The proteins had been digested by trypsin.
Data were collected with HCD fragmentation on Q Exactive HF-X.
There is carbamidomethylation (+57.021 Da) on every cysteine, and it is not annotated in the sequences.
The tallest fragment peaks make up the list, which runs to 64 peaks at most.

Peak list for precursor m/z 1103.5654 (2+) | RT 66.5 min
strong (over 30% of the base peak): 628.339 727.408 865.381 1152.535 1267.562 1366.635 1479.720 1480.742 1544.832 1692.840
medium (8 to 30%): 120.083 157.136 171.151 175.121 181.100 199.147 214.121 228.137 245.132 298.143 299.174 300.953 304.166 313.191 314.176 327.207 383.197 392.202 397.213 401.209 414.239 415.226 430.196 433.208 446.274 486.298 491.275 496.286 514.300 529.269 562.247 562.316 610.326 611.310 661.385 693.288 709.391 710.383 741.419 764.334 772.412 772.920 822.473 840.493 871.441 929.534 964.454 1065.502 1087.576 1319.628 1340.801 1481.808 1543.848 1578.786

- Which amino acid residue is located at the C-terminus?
  Residue: arginine (R).

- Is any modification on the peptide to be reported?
  Nope.

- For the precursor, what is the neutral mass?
  M = (m/z − 1.00728) × 2 = 2205.116 Da.

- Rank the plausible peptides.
  VVDSINVLVDSTVTAMEEER
Confidence in the match: secure

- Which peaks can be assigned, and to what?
  a2	171.151
y1	175.121
b2	199.147
int. NV	214.121
int. IN	228.137
y2	304.166
b3	314.176
int. INV	327.207
b4-H2O	383.197
b4	401.209
int. SINV	414.239
int. VDSI	415.226
int. DSIN	430.196
y3	433.208
b5-H2O	496.286
b6-H2O	610.326
b6-NH3	611.310
b6	628.339
b7-H2O	709.391
b7-NH3	710.383
b7	727.408
y6	764.334
b8	840.493
y7	865.381
y8	964.454
y9	1065.502
y10	1152.535
y11	1267.562
y12	1366.635
y13	1479.720
y14	1578.786
y15	1692.840